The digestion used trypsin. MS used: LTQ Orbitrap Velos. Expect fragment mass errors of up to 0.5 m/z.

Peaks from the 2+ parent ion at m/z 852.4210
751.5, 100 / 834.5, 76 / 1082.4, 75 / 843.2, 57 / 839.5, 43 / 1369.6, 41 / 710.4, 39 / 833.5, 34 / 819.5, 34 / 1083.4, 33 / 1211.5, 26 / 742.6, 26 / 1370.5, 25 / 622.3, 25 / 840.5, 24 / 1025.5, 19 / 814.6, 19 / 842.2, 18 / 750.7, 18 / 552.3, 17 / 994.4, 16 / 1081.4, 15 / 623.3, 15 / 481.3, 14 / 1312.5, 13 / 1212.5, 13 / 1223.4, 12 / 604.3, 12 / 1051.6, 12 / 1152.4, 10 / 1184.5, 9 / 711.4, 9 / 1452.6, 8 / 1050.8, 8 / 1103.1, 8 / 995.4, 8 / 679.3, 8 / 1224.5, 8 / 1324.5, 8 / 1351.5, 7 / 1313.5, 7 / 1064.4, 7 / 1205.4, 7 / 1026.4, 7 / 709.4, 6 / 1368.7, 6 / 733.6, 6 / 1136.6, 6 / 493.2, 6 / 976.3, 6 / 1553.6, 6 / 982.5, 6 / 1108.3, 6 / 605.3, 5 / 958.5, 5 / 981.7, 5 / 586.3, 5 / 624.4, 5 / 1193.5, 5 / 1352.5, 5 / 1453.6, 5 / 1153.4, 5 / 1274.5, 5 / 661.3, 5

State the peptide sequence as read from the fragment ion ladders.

Neutral mass 1702.827 Da (precursor m/z 852.4210, 2+).

y ions in order from the C-terminus, measured from water plus a proton (19.018):
y(n) 481.3: +462.3 = a gap of unknown composition
y(n) 552.3: +71.0 = A
y(n) 623.3: +71.0 = A
y(n) 710.4: +87.1 = S
y(n) 839.5: +129.1 = E
y(n) 1025.5: +186.0 = W
y(n) 1082.4: +56.9 = G
y(n) 1211.5: +129.1 = E
y(n) 1312.5: +101.0 = T
y(n) 1369.6: +57.1 = G
Final y -> MH+: 334.2 = a gap of unknown composition

The b ladder begins at 1.007 (a proton) and is read from the N-terminus:
b(n) 493.2: +492.2 = a gap of unknown composition
b(n) 622.3: +129.1 = E
b(n) 679.3: +57.0 = G
b(n) 994.4: +315.1 = a gap consistent with E + W
b(n) 1081.4: +87.0 = S
b(n) 1152.4: +71.0 = A
b(n) 1223.4: +71.0 = A
b(n) 1324.5: +101.1 = T
b(n) 1452.6: +128.1 = K/Q
b(n) 1553.6: +101.0 = T
The gap from the last b ion to the whole peptide (MH+, less water) is 132.2, which corresponds to a gap of unknown composition

Putting the steps together: [gap 334.2]GTEGWESAAT(K/Q)T[gap 132.2]. This is not a full sequence.

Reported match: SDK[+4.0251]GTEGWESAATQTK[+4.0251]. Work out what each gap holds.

334.2 = SDK[+4.0251] (calculated 334.179)
132.2 = K[+4.0251] (calculated 132.120)
Calculated mass 1702.825 Da; observed 1702.827 Da.

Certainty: 99%
Labelled peaks: 481.3: y4+ | 493.2: b5+ | 552.3: y5+ | 604.3: b6-H2O+ | 622.3: b6+ | 623.3: y6+ | 624.4: y6+ iso1 | 661.3: b7-H2O+ | 679.3: b7+ | 710.4: y7+ | 711.4: y7+ iso1 | 742.6: y14-H2O++ | 751.5: y14++ | 839.5: y8+ | 840.5: y8+ iso1 | 843.2: precursor-H2O++ | 976.3: b9-H2O+ | 994.4: b9+ | 995.4: b9+ iso1 | 1025.5: y9+ | 1026.4: y9+ iso1 | 1081.4: b10+ | 1082.4: y10+ | 1083.4: y10+ iso1 | 1152.4: b11+ | 1153.4: b11+ iso1 | 1193.5: y11-H2O+ | 1205.4: b12-H2O+ | 1211.5: y11+ | 1212.5: y11+ iso1 | 1223.4: b12+ | 1224.5: b12+ iso1 | 1312.5: y12+ | 1313.5: y12+ iso1 | 1324.5: b13+ | 1351.5: y13-H2O+ | 1369.6: y13+ | 1370.5: y13+ iso1 | 1452.6: b14+ | 1453.6: b14+ iso1 | 1553.6: b15+